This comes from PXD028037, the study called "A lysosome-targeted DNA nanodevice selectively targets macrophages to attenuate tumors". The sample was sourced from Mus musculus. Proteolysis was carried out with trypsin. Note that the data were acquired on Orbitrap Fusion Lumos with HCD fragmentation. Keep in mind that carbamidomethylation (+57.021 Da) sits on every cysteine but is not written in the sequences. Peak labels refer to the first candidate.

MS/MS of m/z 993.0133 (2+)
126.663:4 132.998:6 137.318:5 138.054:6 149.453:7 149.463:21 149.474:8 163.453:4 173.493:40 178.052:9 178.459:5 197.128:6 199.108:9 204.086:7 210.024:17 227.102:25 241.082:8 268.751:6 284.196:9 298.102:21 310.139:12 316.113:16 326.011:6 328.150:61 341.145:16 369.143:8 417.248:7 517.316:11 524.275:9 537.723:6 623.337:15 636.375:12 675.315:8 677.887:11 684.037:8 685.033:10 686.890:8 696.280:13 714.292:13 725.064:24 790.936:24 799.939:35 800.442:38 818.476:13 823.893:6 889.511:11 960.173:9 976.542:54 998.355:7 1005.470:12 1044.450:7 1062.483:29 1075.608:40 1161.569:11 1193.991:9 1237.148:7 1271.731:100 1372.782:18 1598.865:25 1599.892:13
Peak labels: y5 = 517.32, y8 = 818.48, y9 = 889.51, y10 = 976.54, y11 = 1075.61, y13 = 1271.73, y13(2+) = 636.38, y14 = 1372.78, y14(2+) = 686.89, y16 = 1598.87, y16(2+) = 799.94, b3 = 316.11, b7 = 714.29, y14-18(2+) = 677.89, y16-18(2+) = 790.94, b2-18 = 241.08, b3-18 = 298.10, b4-18 = 369.14, b7-18 = 696.28, int PV = 197.13, int TP = 199.11, int PE = 227.10, int PET-18 = 310.14, int PET = 328.15, int PETPV = 524.28, int PETPVV = 623.34, y16(2+) iso1 = 800.44
Proposed peptides:
1. EEGAPETPVVSATTVGTLAR (fairly confident)
PTMs: none
Monoisotopic mass: 1984.0113 Da
Error: +0.4 ppm
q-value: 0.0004
Protein match: Plectin (Plec, Q9QXS1)
Order not shown by the fragments: E1-G3, P5-E6, P8-V9, T13-V15, G16-R20